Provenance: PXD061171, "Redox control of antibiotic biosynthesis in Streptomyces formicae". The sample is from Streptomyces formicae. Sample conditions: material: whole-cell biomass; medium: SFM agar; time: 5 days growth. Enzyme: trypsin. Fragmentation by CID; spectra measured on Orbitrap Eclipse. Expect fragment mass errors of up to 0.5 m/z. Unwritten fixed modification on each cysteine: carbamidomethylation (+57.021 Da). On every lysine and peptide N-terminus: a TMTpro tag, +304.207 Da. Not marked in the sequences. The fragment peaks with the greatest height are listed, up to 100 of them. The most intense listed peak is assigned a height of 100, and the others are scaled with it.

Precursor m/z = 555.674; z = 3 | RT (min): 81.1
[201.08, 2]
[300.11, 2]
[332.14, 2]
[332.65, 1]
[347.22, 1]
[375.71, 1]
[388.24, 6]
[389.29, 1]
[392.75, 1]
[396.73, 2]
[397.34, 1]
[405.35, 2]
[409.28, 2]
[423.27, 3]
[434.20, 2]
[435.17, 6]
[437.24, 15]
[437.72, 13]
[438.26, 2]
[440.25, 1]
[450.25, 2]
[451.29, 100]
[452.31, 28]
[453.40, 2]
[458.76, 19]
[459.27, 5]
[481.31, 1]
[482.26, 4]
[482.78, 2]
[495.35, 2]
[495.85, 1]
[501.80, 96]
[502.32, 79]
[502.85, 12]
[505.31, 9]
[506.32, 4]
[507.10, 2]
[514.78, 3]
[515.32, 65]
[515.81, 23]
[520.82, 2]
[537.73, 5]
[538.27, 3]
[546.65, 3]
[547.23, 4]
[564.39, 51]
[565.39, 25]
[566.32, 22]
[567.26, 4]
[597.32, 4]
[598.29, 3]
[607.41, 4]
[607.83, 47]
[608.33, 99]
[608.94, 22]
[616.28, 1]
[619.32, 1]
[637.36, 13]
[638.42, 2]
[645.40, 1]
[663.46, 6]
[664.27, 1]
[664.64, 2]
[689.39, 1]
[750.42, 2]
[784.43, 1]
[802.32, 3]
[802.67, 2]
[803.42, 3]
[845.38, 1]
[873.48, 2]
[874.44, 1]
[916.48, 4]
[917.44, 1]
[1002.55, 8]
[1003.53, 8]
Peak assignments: y5-H2O^2 at 423.27 | b6^2 at 437.24 | y1 at 451.29 | y1 iso1 at 452.31 | b7^2 at 501.80 | b2 at 505.31 | b2 iso1 at 506.32 | y2 at 564.39 | y2 iso1 at 565.39 | y9-H2O^2 at 607.41 | b9^2 at 608.33 | y3 at 663.46 | y3 iso1 at 664.27 | b5 at 802.32 | b6 at 873.48 | b6 iso1 at 874.44 | b7 at 1002.55
Shortlist:
* EAPSLAEVLK | 99%
PTMs: only the fixed ones | Formula: C63[13C]14H131N13[15N]4O22 | Theoretical neutral mass: 1664.0006 Da | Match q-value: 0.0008 | Protein match: dTDP-4-dehydrorhamnose 3,5-epimerase (KY5_0148c, A0A291Q0Z2) | Species: Streptomyces formicae | Observed mass: 1664.000 Da | Residues the ladder does not order: E1-A2, P3-L5